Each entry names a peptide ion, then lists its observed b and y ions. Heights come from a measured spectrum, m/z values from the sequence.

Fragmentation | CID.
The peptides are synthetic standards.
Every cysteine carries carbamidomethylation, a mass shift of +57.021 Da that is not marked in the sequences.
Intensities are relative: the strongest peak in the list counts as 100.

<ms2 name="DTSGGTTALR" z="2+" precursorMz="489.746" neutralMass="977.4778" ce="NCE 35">
<productMz>175.119 217.082 281.171 288.203 304.114 309.682 338.193 359.240 361.135 381.709 418.157 432.233 460.288 519.205 561.336 618.357 620.252 675.378 691.289 762.410 804.373 863.458</productMz>
<rel_int>8 36 1 17 4 1 1 15 6 30 9 30 27 10 17 29 5 48 7 100 7 1</rel_int>
<ion>"y1" "b2" "y5^2" "y2" "b3" "y6^2" "y7^2" "y3" "b4" "y8^2" "b5" "y9^2" "y4" "b6" "y5" "y6" "b7" "y7" "b8" "y8" "b9" "y9"</ion>
</ms2>

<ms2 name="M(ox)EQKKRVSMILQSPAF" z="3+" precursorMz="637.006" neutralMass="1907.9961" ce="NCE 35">
<productMz>237.123 267.123 277.085 331.171 334.176 405.144 409.221 421.208 458.755 502.271 533.239 549.267 567.792 624.334 624.842 661.334 662.351 680.876 744.905 752.937 775.435 788.421 817.435 836.947 872.466 881.488 906.475 916.503 993.507 1003.535 1092.576 1134.576 1247.660 1360.744</productMz>
<rel_int>1 1 1 1 16 1 1 9 1 1 3 5 2 6 6 1 2 15 44 1 1 100 2 1 95 2 1 1 1 1 1 1 1 1</rel_int>
<ion>"y2" "b4^2" "b2" "b5^2" "y3" "b3" "b6^2" "y4" "b7^2" "b8^2" "b4" "y5" "b9^2" "b10^2" "y11^2" "b5" "y6" "b11^2" "b12^2" "y13^2" "y7" "b13^2" "b6" "b14^2" "b15^2" "y15^2" "y8" "b7" "y9" "b8" "y10" "b9" "b10" "b11"</ion>
</ms2>

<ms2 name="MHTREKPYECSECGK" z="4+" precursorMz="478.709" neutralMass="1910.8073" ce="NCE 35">
<productMz>147.113 176.090 204.134 219.104 247.107 263.631 269.107 290.623 294.153 328.153 348.508 364.165 370.639 391.522 392.200 419.846 440.727 444.866 462.860 473.876 493.208 514.894 516.891 522.258 526.255 570.234 580.240 586.779 589.241 629.266 655.298 666.795 693.787 710.311 740.270 771.837 774.832 783.393 822.361 854.847 869.313 880.446 1032.376 1043.509 1129.429</productMz>
<rel_int>3 1 7 1 2 3 32 6 1 3 6 40 32 18 14 2 9 67 45 1 37 7 21 11 6 10 100 37 55 6 4 21 3 11 32 1 6 4 1 1 2 1 1 1 1</rel_int>
<ion>"y1" "b4^3" "y2" "b5^3" "y4^2" "b4^2" "b2" "y5^2" "b7^3" "b5^2" "b8^3" "y3" "y6^2" "b9^3" "b6^2" "y10^3" "b7^2" "b10^3" "y11^3" "b11^3" "y4" "y12^3" "b12^3" "b8^2" "b4" "b13^3" "y5" "b9^2" "b14^3" "y10^2" "b5" "b10^2" "y11^2" "b11^2" "y6" "y12^2" "b12^2" "b6" "y13^2" "b13^2" "y7" "b7" "y8" "b8" "y9"</ion>
</ms2>

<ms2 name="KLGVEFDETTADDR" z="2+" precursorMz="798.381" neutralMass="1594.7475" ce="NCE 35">
<productMz>242.186 290.146 299.208 395.211 398.276 405.173 459.732 476.210 510.256 527.319 535.225 577.258 596.298 649.281 653.812 674.387 677.792 678.305 734.334 789.414 807.348 918.457 922.375 1019.504 1069.443 1120.552 1191.589 1198.486 1297.554 1306.616 1354.576 1421.643 1467.660</productMz>
<rel_int>1 42 1 1 10 5 1 4 4 13 1 10 1 2 1 11 2 24 22 100 37 10 36 7 58 5 6 56 9 77 55 21 21</rel_int>
<ion>"b2" "y2" "b3" "b7^2" "b4" "y3" "b8^2" "y4" "b9^2" "b5" "y9^2" "y5" "b11^2" "y11^2" "b12^2" "b6" "y12^2" "y6" "y13^2" "b7" "y7" "b8" "y8" "b9" "y9" "b10" "b11" "y10" "y11" "b12" "y12" "b13" "y13"</ion>
</ms2>

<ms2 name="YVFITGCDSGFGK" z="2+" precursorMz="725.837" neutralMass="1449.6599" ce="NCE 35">
<productMz>204.134 263.139 305.645 351.203 385.661 408.224 410.207 414.171 464.695 495.256 521.237 523.292 594.771 610.283 624.339 644.306 681.361 770.314 827.335 841.391 928.383 956.418 1041.467 1043.450 1100.472 1188.535 1247.540 1287.604 1304.562</productMz>
<rel_int>1 15 1 3 1 8 31 1 2 22 1 16 58 6 23 2 6 12 76 3 100 5 33 10 3 55 13 1 4</rel_int>
<ion>"y2" "b2" "y6^2" "y3" "y7^2" "y4" "b3" "y8^2" "y9^2" "y5" "y10^2" "b4" "y11^2" "y6" "b5" "y12^2" "b6" "y7" "y8" "b7" "y9" "b8" "y10" "b9" "b10" "y11" "b11" "y12" "b12"</ion>
</ms2>